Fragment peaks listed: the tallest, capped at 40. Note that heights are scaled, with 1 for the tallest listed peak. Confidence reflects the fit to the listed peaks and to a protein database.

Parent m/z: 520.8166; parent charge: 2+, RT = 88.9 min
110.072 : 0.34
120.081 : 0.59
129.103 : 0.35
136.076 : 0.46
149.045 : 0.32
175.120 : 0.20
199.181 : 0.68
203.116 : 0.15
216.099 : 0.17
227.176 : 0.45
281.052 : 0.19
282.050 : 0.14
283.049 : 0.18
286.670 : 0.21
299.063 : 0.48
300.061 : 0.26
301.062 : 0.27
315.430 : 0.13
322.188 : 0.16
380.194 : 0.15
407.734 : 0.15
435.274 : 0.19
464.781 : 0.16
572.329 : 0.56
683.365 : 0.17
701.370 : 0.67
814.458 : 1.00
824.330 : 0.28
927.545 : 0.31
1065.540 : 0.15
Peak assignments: y(1)+ (175.120); y(2)+ (322.188); y(3)+ (435.274); y(4)+ (572.329); y(4)++ (286.670); y(5)+ (701.370); y(6)+ (814.458); y(6)++ (407.734); y(7)+ (927.545); b(2)+ (227.176); y(5)-H2O+ (683.365); a(2)+ (199.181); internal-LEH (380.194); imm H (110.072); imm F (120.081)
Proposed sequence: ILLEHIFR
Assignment confidence: high
Elemental formula: C50H81N13O11
Calculated monoisotopic mass: 1039.6179 Da
Mass error: +0.8 ppm
Share of listed intensity explained: 61%
Bonds covered: 7 of 7
Species: Mus musculus
Neutral mass: 1039.619 Da

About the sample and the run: The sample derives from Mus musculus. Proteins were cut into peptides with trypsin. Measured on Orbitrap Exploris 480 (HCD).